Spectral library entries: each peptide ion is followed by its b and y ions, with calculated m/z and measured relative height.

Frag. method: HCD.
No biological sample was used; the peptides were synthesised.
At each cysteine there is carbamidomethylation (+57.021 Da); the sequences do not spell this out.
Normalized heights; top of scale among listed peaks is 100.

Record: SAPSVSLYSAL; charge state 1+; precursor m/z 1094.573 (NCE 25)
[203.139, 2] y2+;[256.129, 3] b3+;[290.171, 5] y3+;[343.161, 3] b4+
[442.230, 13] b5+;[453.234, 8] y4+;[529.262, 18] b6+;[566.318, 9] y5+
[642.346, 29] b7+;[653.350, 12] y6+;[752.419, 4] y7+;[805.409, 53] b8+
[892.441, 22] b9+;[936.504, 100] y9+;[963.478, 22] b10+

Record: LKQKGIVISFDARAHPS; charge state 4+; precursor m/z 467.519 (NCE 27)
[106.050, 10] y1+;[203.103, 84] y2+;[242.186, 9] b2+;[249.674, 2] b4++
[278.184, 1] b5++;[319.672, 100] y6++;[334.726, 11] b6++;[367.521, 2] y10+++
[384.261, 16] b7++;[400.544, 2] y11+++;[434.259, 3] b12+++;[438.238, 1] y12+++
[440.803, 8] b8++;[450.720, 9] y8++;[484.319, 4] b9++;[494.236, 55] y9++
[498.340, 6] b4+;[499.944, 2] y14+++;[509.972, 2] b14+++;[542.630, 9] y15+++
[550.778, 60] y10++;[555.658, 24] b15+++;[557.853, 1] b10++;[585.328, 34] y16+++
[600.312, 35] y11++;[615.366, 29] b11++;[656.854, 1] y12++;[668.445, 10] b6+
[685.365, 6] y13++;[749.412, 3] y14++;[764.454, 13] b14++;[767.514, 12] b7+
[880.598, 3] b8+;[900.432, 2] y8+;[987.464, 3] y9+

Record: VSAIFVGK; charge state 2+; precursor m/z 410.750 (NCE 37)
[147.113, 18] y1+;[187.108, 24] b2+;[204.134, 100] y2+;[258.145, 5] b3+
[303.203, 66] y3+;[371.229, 2] b4+;[450.271, 54] y4+;[518.297, 4] b5+
[563.355, 12] y5+;[634.392, 11] y6+;[721.424, 17] y7+

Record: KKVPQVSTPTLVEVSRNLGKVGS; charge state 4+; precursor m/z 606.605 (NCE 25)
[106.050, 2] y1+;[129.102, 6] b2++;[262.140, 1] y3+;[291.192, 4] b5++
[340.726, 15] b6++;[356.266, 6] b3+;[384.242, 8] b7++;[390.235, 1] y4+
[415.570, 1] y12+++;[434.766, 34] b8++;[447.256, 2] y5+;[453.265, 1] y13+++
[459.262, 2] y9++;[483.293, 1] b9++;[508.796, 5] y10++;[519.298, 84] y15+++
[533.816, 3] b10++;[552.981, 10] y16+++;[573.317, 16] y11++;[581.377, 5] b5+
[590.358, 8] b11++;[622.852, 20] y12++;[639.893, 3] b12++;[674.383, 1] y7+
[679.394, 14] y13++;[680.445, 6] b6+;[690.051, 9] y20+++;[704.414, 2] b13++
[721.427, 1] b20+++;[723.074, 1] y21+++;[729.917, 12] y14++;[767.477, 4] b7+
[778.444, 100] y15++;[828.968, 16] y16++;[868.525, 17] b8+;[872.484, 23] y17++
[922.018, 5] y18++

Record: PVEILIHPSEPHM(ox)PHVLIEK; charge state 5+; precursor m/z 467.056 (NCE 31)
[147.113, 99] y1+;[197.128, 95] b2+;[276.155, 66] y2+;[326.171, 83] b3+
[369.729, 27] y6++;[389.239, 77] y3+;[401.745, 12] b7++;[406.222, 49] y10+++
[418.255, 14] y7++;[439.255, 100] b4+;[502.324, 97] y4+;[510.598, 47] y13+++
[552.339, 73] b5+;[556.284, 55] y14+++;[558.308, 16] b10++;[560.303, 14] y9++
[577.628, 16] b15+++;[601.392, 33] y5+;[608.829, 62] y10++;[665.423, 16] b6+
[675.364, 10] b12++;[716.866, 27] y12++;[765.393, 57] y13++;[802.482, 11] b7+
[835.504, 65] y7+

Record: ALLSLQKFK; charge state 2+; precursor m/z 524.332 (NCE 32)
[147.113, 14] y1+;[185.128, 80] b2+;[294.181, 12] y2+;[298.213, 11] b3+
[332.213, 3] y5++;[375.729, 11] y6++;[385.245, 6] b4+;[422.276, 14] y3+
[432.271, 59] y7++;[488.813, 19] y8++;[498.329, 1] b5+;[550.335, 16] y4+
[626.387, 1] b6+;[663.419, 25] y5+;[750.451, 100] y6+;[863.535, 88] y7+
[901.551, 4] b8+;[976.619, 2] y8+

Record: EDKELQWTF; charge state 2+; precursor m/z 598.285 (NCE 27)
[166.086, 78] y1+;[245.077, 3] b2+;[267.134, 100] y2+;[372.182, 3] b6++
[373.172, 4] b3+;[453.213, 21] y3+;[465.222, 7] b7++;[502.214, 11] b4+
[515.746, 20] b8++;[581.272, 7] y4+;[615.298, 16] b5+;[743.357, 45] b6+
[929.436, 41] b7+;[951.493, 9] y7+;[1030.484, 28] b8+;[1066.520, 2] y8+

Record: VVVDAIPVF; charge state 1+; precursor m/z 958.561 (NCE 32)
[166.086, 3] y1+;[199.144, 65] b2+;[265.155, 15] y2+;[298.213, 11] b3+
[362.207, 80] y3+;[413.239, 43] b4+;[475.292, 8] y4+;[484.277, 100] b5+
[597.361, 6] b6+

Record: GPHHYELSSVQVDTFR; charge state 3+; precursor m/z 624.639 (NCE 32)
[175.119, 14] y1+;[292.140, 3] b3+;[296.635, 2] b5++;[322.187, 8] y2+
[361.156, 16] b6++;[383.198, 2] y6++;[417.698, 29] b7++;[423.235, 46] y3+
[429.199, 8] b4+;[432.732, 1] y7++;[461.214, 15] b8++;[504.730, 19] b9++
[538.262, 65] y4+;[554.265, 6] b10++;[592.263, 8] b5+;[618.294, 5] b11++
[637.330, 82] y5+;[721.305, 23] b6+;[765.389, 100] y6+;[834.389, 18] b7+
[864.457, 14] y7+;[921.421, 8] b8+;[951.489, 14] y8+;[1008.453, 14] b9+
[1038.521, 10] y9+;[1107.522, 8] b10+;[1235.580, 2] b11+

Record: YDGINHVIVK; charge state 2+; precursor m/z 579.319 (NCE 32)
[147.113, 84] y1+;[246.181, 61] y2+;[279.098, 54] b2+;[336.119, 65] b3+
[350.656, 2] b6++;[355.221, 13] y6++;[359.265, 26] y3+;[400.190, 7] b7++
[411.763, 5] y7++;[440.274, 100] y8++;[449.203, 3] b4+;[456.732, 2] b8++
[458.334, 19] y4+;[497.788, 47] y9++;[563.246, 2] b5+;[595.393, 20] y5+
[700.305, 16] b6+;[709.436, 52] y6+;[799.373, 29] b7+;[822.520, 5] y7+
[879.541, 38] y8+;[912.457, 26] b8+;[994.568, 29] y9+;[1011.526, 12] b9+

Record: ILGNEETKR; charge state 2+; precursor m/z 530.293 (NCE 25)
[175.119, 5] y1+;[227.175, 33] b2+;[284.197, 3] b3+;[303.214, 1] y2+
[388.698, 3] y6++;[398.240, 2] b4+;[404.262, 3] y3+;[417.209, 54] y7++
[473.751, 65] y8++;[527.282, 2] b5+;[533.304, 5] y4+;[656.325, 1] b6+
[662.347, 6] y5+;[776.390, 6] y6+;[833.411, 100] y7+;[885.468, 2] b8+
[946.495, 11] y8+

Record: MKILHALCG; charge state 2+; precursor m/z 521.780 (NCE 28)
[236.070, 100] y2+;[260.143, 26] b2+;[347.707, 9] b6++;[349.154, 7] y3+
[373.227, 19] b3+;[404.249, 9] b7++;[420.191, 9] y4+;[456.260, 24] y8++
[484.264, 29] b8++;[486.311, 13] b4+;[557.250, 45] y5+;[623.370, 19] b5+
[670.334, 26] y6+;[694.407, 26] b6+;[783.418, 75] y7+;[807.491, 54] b7+
[911.513, 30] y8+